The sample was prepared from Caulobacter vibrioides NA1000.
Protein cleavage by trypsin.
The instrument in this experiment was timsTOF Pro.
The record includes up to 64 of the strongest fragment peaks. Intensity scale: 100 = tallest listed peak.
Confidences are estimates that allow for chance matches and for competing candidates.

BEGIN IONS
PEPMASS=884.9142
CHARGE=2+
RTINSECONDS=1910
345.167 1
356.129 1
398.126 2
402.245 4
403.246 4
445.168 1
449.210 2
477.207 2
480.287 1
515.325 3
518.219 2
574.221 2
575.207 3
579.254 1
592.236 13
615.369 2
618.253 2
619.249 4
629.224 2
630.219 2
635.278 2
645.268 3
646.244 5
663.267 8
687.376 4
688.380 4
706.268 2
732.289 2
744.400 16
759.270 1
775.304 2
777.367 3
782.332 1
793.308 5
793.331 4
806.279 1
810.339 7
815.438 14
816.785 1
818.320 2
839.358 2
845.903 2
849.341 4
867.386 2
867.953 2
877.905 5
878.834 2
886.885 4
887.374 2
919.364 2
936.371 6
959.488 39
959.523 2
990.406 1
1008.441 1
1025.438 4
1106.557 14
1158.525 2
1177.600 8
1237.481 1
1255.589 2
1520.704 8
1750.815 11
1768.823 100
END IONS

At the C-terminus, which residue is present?
Arginine [R].

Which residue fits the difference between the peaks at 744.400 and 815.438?
The residue mass of alanine (A) is 71.037, which matches the gap of 71.038.

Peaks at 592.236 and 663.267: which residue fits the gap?
Measured gap 71.031 versus residue mass 71.037: a match to alanine (A).

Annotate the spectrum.
| m/z | ion |
|---|---|
| 402.245 | y3 |
| 445.168 | int(TNND) |
| 449.210 | a4 |
| 477.207 | b4 |
| 515.325 | y4 |
| 574.221 | b5-H2O |
| 575.207 | b5-NH3 |
| 592.236 | b5 |
| 635.278 | a6 |
| 645.268 | b6-H2O |
| 646.244 | b6-NH3 |
| 663.267 | b6 |
| 687.376 | y6 |
| 744.400 | y7 |
| 793.308 | b7-NH3 |
| 810.339 | b7 |
| 815.438 | y8 |
| 849.341 | b8-H2O |
| 936.371 | b9-H2O |
| 959.488 | y10 |
| 1025.438 | b10 |
| 1106.557 | y11 |
| 1177.600 | y12 |
| 1237.481 | b13-NH3 |
| 1520.704 | y15 |
| 1768.823 | p |

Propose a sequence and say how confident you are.
  FTNNDAFGSAGGDINIR (confident)

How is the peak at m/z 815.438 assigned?
The peak at m/z 815.438 belongs to y8, i.e. the last 8 residues (AGGDINIR), charge 1+.

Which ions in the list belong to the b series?
b4, b5, b6, b7 and b10.